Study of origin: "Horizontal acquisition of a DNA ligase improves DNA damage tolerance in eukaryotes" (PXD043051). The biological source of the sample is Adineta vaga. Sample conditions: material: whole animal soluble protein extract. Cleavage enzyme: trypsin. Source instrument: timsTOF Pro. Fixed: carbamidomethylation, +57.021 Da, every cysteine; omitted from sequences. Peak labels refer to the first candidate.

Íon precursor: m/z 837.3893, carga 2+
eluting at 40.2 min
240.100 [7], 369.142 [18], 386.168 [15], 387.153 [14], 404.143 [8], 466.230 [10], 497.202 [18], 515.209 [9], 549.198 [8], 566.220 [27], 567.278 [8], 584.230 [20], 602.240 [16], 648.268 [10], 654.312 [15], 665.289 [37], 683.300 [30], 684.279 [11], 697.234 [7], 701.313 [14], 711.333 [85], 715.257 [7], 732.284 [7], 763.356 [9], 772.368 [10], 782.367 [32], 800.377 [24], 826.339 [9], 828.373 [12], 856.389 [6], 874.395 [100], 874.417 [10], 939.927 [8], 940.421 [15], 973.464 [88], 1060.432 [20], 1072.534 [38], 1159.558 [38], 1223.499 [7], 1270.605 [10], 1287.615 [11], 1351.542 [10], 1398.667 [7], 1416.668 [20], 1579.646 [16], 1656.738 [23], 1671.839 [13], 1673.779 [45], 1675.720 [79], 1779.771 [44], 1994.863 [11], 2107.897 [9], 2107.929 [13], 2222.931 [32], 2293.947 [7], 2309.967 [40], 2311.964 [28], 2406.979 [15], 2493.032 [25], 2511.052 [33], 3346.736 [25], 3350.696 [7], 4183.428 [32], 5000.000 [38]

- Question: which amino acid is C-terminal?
  The residue is lysine (K).

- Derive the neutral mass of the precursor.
  Neutral mass: 1672.764 Da; formula: (m/z − 1.00728) × 2.

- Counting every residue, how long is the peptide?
  15 residues.

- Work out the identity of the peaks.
  y4 466.23; y5 +T 567.28; y6 +S 654.31; y7 +G 711.33; y8 +Y 874.40; y9 +V 973.46; y10 +V 1072.53; y11 +S 1159.56; y12 +Q 1287.62; y13 +E 1416.67; b3 +EQE 387.15; b4 +Q 515.21; b5 +S 602.24; b6 +V 701.31; b7 +V 800.38; y8-H2O 856.39; y12-NH3 1270.61; y13-H2O 1398.67; b2-H2O 240.10; b3-H2O 369.14; b4-H2O 497.20; b5-H2O 584.23; b6-H2O 683.30; b6-NH3 684.28; b7-H2O 782.37; prec-H2O++ 828.37; internal QEQ 386.17

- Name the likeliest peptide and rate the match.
  EQEQSVVYGSTDFGK
Reliability: almost certain
Lower-ranked matches: nothing close

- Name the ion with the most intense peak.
  The peak at m/z 874.395 comes from y8, that is, the last 8 residues (YGSTDFGK), charge 1+.

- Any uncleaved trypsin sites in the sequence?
  No.

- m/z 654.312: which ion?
  mz=654.312; ion=y6; description=the last 6 residues (STDFGK), charge 1+

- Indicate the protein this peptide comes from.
  Clu domain-containing protein (EDS130_LOCUS26456, A0A814XXE4, Adineta ricciae), residues 1176 to 1190; number of other genes with the same peptide: 23.